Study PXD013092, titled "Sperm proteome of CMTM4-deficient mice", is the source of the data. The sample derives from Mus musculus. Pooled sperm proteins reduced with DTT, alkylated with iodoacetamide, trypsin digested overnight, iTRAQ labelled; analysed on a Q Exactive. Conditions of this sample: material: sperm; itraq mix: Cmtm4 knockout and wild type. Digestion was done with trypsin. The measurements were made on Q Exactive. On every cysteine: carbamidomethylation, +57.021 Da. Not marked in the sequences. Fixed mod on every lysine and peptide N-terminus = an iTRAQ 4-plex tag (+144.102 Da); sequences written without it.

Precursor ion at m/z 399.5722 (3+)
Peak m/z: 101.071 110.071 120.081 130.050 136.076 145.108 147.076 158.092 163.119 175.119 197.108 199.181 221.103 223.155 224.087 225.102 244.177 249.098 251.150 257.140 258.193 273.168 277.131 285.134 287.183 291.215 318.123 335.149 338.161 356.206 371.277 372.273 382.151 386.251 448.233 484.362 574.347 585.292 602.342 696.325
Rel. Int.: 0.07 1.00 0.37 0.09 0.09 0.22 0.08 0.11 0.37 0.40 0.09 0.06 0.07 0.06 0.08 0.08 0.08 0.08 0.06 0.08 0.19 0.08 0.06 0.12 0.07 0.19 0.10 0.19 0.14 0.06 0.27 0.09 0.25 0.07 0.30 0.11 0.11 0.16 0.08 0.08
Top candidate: LLIQHLCR
Certainty: 99%
Formula: C50[13C]3H93N16[15N]O12S; Calculated mass: 1195.6981 Da; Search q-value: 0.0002; Species: Mus musculus; Stretches of unproven order: none
Fragment assignments: imm H at 110.071, y1 at 175.119, y3 at 448.233, b2 at 371.277, cleaved tag at 145.108, b1 at 258.193, y2 at 335.149, y4 at 585.292, b3 at 484.362, y1-NH3 at 158.092, y2-NH3 at 318.123, y5-NH3 at 696.325, imm Q at 101.071, internal-HL at 251.150, internal-HL-CO at 223.155